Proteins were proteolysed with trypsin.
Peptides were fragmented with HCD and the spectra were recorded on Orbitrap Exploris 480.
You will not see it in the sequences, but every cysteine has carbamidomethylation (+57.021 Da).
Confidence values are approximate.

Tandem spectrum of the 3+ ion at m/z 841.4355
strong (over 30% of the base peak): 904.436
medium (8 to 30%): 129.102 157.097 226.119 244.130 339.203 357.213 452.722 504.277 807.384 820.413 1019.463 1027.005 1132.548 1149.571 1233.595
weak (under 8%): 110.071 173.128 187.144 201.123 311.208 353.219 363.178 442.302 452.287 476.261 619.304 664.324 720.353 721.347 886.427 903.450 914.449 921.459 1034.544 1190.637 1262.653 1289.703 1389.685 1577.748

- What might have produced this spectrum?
  GVSILPQHLGMGVTLDPSTDELSR
ID confidence: firm, 99%
Could also be: none in contention

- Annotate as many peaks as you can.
  504.28 -> y4, 619.30 -> y5, 720.35 -> y6, 807.38 -> y7, 904.44 -> y8, 452.72 -> y8^2, 1019.46 -> y9, 1132.55 -> y10, 1233.60 -> y11, 1389.69 -> y13, 1577.75 -> y15, 914.45 -> y17^2, 1027.01 -> y19^2, 157.10 -> b2, 244.13 -> b3, 357.21 -> b4, 1190.64 -> b12, 1289.70 -> b13, 886.43 -> y8-H2O, 226.12 -> b3-H2O, 339.20 -> b4-H2O, 452.29 -> b5-H2O, 129.10 -> a2, 173.13 -> SI-CO internal, 201.12 -> SI internal, 363.18 -> PQH internal, 476.26 -> LPQH internal, 664.32 -> PQHLGM internal, 110.07 -> imm(H)

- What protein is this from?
  UbiD family decarboxylase (GQ588_10250, A0A857DJ56), residues 395 to 418.